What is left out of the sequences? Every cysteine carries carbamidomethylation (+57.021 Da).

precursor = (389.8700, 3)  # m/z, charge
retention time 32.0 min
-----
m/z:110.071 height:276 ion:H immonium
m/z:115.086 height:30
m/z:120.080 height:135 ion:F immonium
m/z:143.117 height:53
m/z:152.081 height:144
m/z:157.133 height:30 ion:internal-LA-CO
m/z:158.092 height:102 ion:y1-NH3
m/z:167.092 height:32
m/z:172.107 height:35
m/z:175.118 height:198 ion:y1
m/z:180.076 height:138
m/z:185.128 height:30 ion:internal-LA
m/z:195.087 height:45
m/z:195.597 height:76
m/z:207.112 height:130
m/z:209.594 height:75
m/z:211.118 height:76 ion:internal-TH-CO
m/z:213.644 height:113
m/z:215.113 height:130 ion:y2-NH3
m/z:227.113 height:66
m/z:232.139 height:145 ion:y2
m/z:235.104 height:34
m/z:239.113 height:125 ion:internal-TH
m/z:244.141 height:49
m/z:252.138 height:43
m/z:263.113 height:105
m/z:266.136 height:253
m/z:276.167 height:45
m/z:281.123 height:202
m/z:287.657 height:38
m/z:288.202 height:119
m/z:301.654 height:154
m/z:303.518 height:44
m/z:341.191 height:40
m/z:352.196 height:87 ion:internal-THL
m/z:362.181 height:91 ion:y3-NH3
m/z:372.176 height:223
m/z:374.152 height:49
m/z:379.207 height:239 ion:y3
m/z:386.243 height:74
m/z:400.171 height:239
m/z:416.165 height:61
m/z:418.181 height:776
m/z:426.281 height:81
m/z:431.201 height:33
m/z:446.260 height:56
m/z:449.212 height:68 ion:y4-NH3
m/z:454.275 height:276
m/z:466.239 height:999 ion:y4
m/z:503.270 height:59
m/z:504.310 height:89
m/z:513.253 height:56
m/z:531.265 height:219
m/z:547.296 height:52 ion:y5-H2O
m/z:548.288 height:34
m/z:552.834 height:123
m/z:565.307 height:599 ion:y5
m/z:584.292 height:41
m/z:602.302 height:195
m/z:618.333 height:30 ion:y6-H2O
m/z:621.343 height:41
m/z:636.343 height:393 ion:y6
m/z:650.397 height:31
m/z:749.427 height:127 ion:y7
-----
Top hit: (+43.01)-HTHLAVSFGR
Confidence: confident
Formula: C51H78N18O14 | Calculated mass: 1166.5945 Da | Precursor error: -5.4 ppm | Backbone bonds with an ion: 7 of 9 | Protein match: Immunoglobulin superfamily member 8 (IGSF8, Q969P0) | Organism: Homo sapiens | Observed mass: 1166.588 Da

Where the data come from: Material from Homo sapiens was analysed. Enzyme: trypsin. Fragmentation by HCD.